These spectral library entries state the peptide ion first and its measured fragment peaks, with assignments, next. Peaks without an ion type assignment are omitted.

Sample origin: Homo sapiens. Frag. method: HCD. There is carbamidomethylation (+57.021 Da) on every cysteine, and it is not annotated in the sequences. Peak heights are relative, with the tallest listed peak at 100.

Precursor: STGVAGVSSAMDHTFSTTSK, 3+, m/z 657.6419
	129.102|30 <y1-H2O>
	147.113|4 <y1>
	157.097|7 <int GV>
	161.092|24 <a2>
	171.076|17 <b2-H2O>
	189.087|36 <b2>
	228.098|59 <b3-H2O>
	234.145|10 <y2>
	246.108|30 <b3>
	258.145|6 <int TGV>
	285.155|4 <int GVAG>
	315.166|3 <int AGVS>
	317.181|55 <y3-H2O>
	327.166|15 <b4-H2O>
	335.194|6 <y3>
	345.176|26 <b4>
	388.220|7 <a5>
	398.203|14 <b5-H2O>
	416.213|14 <b5>
	436.241|5 <y4>
	455.224|7 <b6-H2O>
	473.236|4 <b6>
	523.272|12 <y5>
	651.640|8 <parent-H2O+++>
	670.341|9 <y6>
	691.305|3 <y13-H2O++>
	700.311|35 <y13++>
	749.845|12 <y14++>
	769.346|6 <y15-H2O++>
	771.388|10 <y7>
	778.356|69 <y15++>
	804.867|10 <y16-H2O++>
	813.875|100 <y16++>
	863.411|6 <y17++>
	863.910|7 <y17++ isotope>
	882.910|5 <y18-H2O++>
	891.920|48 <y18++>
	908.447|14 <y8>
	1023.472|14 <y9>
	1154.514|12 <y10>
	1225.549|6 <y11>
	1312.593|5 <y12>
	1399.616|9 <y13>
Confidence: 0.99

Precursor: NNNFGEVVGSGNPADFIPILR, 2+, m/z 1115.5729
	120.081|45 <Imm-F>
	175.119|42 <y1>
	205.098|8 <int FG>
	212.066|8 <b2-NH3>
	229.093|36 <b2>
	288.202|10 <y2>
	326.112|8 <b3-NH3>
	343.135|22 <b3>
	490.207|21 <b4>
	498.340|81 <y4>
	659.243|8 <b6-NH3>
	758.315|12 <b7-NH3>
	758.488|34 <y6>
	775.341|7 <b7>
	873.517|9 <y7>
	1041.613|49 <y9>
	1212.684|10 <y11>
	1299.708|21 <y12>
	1356.729|100 <y13>
	1455.793|77 <y14>
	1554.851|32 <y15>
	1740.902|12 <y17>
	1887.966|9 <y18>
Confidence: 0.90

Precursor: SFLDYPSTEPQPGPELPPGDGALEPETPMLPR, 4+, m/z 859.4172
	120.080|5 <Imm-F>
	136.076|4 <Imm-Y>
	175.119|5 <y1>
	199.108|10 <int TP>
	207.113|11 <a2>
	226.118|8 <int PQ>
	227.103|19 <int EP>
	235.107|9 <b2>
	243.133|9 <int EL>
	272.171|24 <y2>
	284.124|4 <int GPE>
	310.137|2 <int TEP-H2O>
	328.149|17 <int TEP>
	340.188|5 <int PEL>
	348.191|4 <b3>
	367.161|10 <int PPGD>
	381.177|8 <int PGPE>
	385.255|6 <y3>
	415.183|7 <int PSTE>
	424.181|10 <int PPGDG>
	445.206|5 <b4-H2O>
	461.740|2 <y8-H2O++>
	463.218|7 <b4>
	470.751|17 <y8++>
	494.262|24 <int PGPEL>
	516.297|2 <y4>
	598.286|4 <a5>
	613.349|49 <y5>
	626.281|14 <b5>
	640.290|15 <int PSTEPQ>
	714.397|22 <y6>
	838.909|4 <y16++>
	843.436|5 <y7>
	940.491|100 <y8>
	1040.460|9 <b9>
	1069.537|8 <y9>
	1085.547|2 <y21++>
	1182.611|5 <y10>
	1248.561|2 <b11-NH3>
	1265.576|8 <b11>
	1758.839|5 <b16>
Confidence: 0.99

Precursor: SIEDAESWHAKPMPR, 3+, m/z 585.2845
	110.072|4 <Imm-H>
	159.077|1 <int DA-CO>
	159.092|1 <Imm-W>
	173.129|100 <a2>
	175.119|3 <y1>
	187.071|1 <int DA>
	201.088|2 <int AE>
	201.123|23 <b2>
	209.104|2 <int HA>
	215.139|7 <int IE-CO>
	217.082|1 <int ES>
	227.066|1 <int ED-H2O>
	243.134|2 <int IE>
	245.077|2 <int ED>
	255.145|2 <y2-NH3>
	272.172|6 <y2>
	298.103|2 <int EDA-H2O>
	316.114|3 <int EDA>
	330.165|1 <b3>
	337.199|2 <int HAK>
	418.731|7 <y7++>
	500.265|26 <y4>
	511.772|3 <y8++>
	555.287|12 <y9++>
	610.802|3 <y10-H2O++>
	619.808|7 <y10++>
	628.360|11 <y5>
	655.327|17 <y11++>
	699.397|16 <y6>
	703.837|1 <y12-H2O++>
	712.840|23 <y12++>
	768.356|16 <y13-H2O++>
	768.858|16 <y13-H2O++ isotope>
	777.361|58 <y13++>
	836.457|13 <y7>
	1022.532|3 <y8>
	1109.568|3 <y9>
Confidence: 0.99

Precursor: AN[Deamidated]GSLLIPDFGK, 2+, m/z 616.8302
	120.081|5 <Imm-F>
	129.102|8 <y1-H2O>
	130.087|3 <y1-NH3>
	147.113|6 <y1>
	159.076|7 <a2>
	173.128|4 <int SL-CO>
	186.123|3 <y2-H2O>
	187.071|15 <b2>
	199.180|4 <int LL-CO>
	201.123|3 <int SL>
	204.134|9 <y2>
	213.087|15 <int PD>
	227.175|5 <int LL>
	240.134|12 <int GSL-H2O>
	242.077|10 <int N[Deamidated]GS-H2O>
	244.093|6 <b3>
	258.145|5 <int GSL>
	260.088|5 <int N[Deamidated]GS>
	313.114|12 <b4-H2O>
	331.124|4 <b4>
	351.202|52 <y3>
	360.155|9 <int PDF>
	371.229|4 <int GSLL>
	373.171|3 <int N[Deamidated]GSL>
	416.213|4 <a5>
	417.176|6 <int PDFG>
	426.198|9 <b5-H2O>
	444.208|5 <b5>
	466.228|6 <y4>
	539.282|7 <b6-H2O>
	545.272|10 <y5-H2O>
	557.292|3 <b6>
	563.282|100 <y5>
	658.359|5 <y6-H2O>
	676.366|34 <y6>
	789.449|21 <y7>
	902.531|7 <y8>
Confidence: 0.99

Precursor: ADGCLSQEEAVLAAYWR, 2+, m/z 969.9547
	159.076|3 <a2>
	175.119|20 <y1>
	183.112|4 <int LS-H2O>
	187.070|3 <b2>
	201.123|7 <int LS>
	218.060|5 <int GC>
	244.092|4 <b3>
	333.085|5 <int DGC>
	361.198|21 <y2>
	376.129|5 <a4>
	404.123|24 <b4>
	446.169|5 <int DGCL>
	458.226|6 <int LSQE>
	489.212|9 <a5>
	517.205|7 <b5>
	524.261|35 <y3>
	586.225|5 <b6-H2O>
	595.299|35 <y4>
	666.336|49 <y5>
	779.419|69 <y6>
	878.488|37 <y7>
	949.522|43 <y8>
	1078.574|45 <y9>
	1207.610|77 <y10>
	1318.645|8 <y11-NH3>
	1335.678|37 <y11>
	1405.680|13 <y12-NH3>
	1422.703|100 <y12>
	1535.776|27 <y13>
Confidence: 0.99